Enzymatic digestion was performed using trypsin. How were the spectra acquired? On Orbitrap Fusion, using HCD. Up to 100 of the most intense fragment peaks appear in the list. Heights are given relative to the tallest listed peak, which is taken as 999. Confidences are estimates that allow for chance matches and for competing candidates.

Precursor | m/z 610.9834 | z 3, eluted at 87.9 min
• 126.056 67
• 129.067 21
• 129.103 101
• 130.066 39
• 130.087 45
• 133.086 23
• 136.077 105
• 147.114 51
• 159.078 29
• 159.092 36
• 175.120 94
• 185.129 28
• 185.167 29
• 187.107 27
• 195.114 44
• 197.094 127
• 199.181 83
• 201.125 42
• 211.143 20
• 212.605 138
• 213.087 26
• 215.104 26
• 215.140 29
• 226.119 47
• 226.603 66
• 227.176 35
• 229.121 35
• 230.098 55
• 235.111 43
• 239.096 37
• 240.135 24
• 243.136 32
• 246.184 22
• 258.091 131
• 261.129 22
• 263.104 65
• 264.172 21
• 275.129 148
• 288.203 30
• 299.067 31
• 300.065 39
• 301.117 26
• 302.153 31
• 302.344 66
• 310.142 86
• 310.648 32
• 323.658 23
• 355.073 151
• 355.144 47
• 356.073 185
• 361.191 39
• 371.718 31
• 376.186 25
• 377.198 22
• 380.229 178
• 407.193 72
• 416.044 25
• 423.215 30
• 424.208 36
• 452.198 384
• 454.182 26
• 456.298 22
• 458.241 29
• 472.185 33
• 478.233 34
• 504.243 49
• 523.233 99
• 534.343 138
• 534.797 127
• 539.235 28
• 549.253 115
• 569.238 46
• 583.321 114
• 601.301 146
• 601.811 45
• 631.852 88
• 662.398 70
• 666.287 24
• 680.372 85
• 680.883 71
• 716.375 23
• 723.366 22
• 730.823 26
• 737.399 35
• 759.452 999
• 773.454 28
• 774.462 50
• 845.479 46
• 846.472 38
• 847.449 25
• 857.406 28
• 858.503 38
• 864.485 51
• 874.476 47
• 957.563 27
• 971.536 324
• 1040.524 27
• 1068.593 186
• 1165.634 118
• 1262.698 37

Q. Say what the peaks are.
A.
mz,ion
175.120,y1
187.107,a2
195.114,int PP
197.094,b2-H2O
213.087,int PD
215.104,b2
226.119,int PQ
230.098,int PC[+57.0215]-CO
258.091,int PC[+57.0215]
288.203,y2
310.142,int PPD
355.144,int PC[+57.0215]P
371.718,y6-NH3++
380.229,y6++
407.193,int PPPD
452.198,int PC[+57.0215]PP
454.182,b4-H2O
472.185,b4
504.243,int PPPPD
534.343,y4
534.797,y9++
569.238,b5
583.321,y10++
601.301,int PPPPPD
631.852,y11++
662.398,y5
666.287,b6
680.372,y12++
759.452,y6
874.476,y7
971.536,y8
1068.593,y9
1165.634,y10
1262.698,y11

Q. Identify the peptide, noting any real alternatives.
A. [+42.0106]-TAPC[+57.0215]PPPPPDPQFVLR
Estimated probability: 99%

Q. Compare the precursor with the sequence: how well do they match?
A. Calculated m/z 610.9784 implies an error of +8.1 ppm.